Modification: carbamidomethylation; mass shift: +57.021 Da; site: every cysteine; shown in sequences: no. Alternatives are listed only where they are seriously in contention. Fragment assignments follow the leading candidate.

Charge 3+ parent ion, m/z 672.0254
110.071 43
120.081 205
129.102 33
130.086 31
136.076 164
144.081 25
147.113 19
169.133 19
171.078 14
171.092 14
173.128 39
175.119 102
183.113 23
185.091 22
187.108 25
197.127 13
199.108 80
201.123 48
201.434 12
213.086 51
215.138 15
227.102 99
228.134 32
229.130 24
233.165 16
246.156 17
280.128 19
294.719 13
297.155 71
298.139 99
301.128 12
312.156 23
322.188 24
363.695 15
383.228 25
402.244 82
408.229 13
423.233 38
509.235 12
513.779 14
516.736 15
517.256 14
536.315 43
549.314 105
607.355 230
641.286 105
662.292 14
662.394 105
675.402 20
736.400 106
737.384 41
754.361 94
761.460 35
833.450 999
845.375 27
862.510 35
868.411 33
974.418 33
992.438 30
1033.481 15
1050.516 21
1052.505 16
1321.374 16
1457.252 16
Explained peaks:
| m/z | ion |
|---|---|
| 120.081 | imm(F) |
| 169.133 | int PV-CO |
| 173.128 | int VT-CO |
| 175.119 | y(1)+ |
| 183.113 | int VT-H2O |
| 185.091 | a(2)+ |
| 197.127 | int PV |
| 199.108 | int PE-CO |
| 201.123 | int VT |
| 213.086 | b(2)+ |
| 215.138 | int IT |
| 227.102 | int PE |
| 228.134 | int NI |
| 280.128 | int PEA-H2O |
| 298.139 | int PEA |
| 312.156 | b(3)+ |
| 322.188 | y(2)+ |
| 408.229 | y(7)-H2O++ |
| 423.233 | y(3)+ |
| 509.235 | b(5)-H2O+ |
| 536.315 | y(4)+ |
| 607.355 | y(5)+ |
| 641.286 | b(6)+ |
| 736.400 | y(6)+ |
| 754.361 | b(7)+ |
| 833.450 | y(7)+ |
| 868.411 | b(8)+ |
| 1050.516 | b(10)-H2O+ |
Candidates, best first:
* DPVTNNINLSIPEAITFR (prob. 99%)
Formula: C89H144N24O29
Calculated monoisotopic mass: 2013.0531 Da
Matched intensity: 68%
Cleavages seen: 12 of 17
Precursor neutral mass: 2013.054 Da

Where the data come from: Protease used: trypsin. The spectra were recorded on Q Exactive. The peak lists were processed by MaxQuant, which moves fragments of known charge to their 1+ m/z.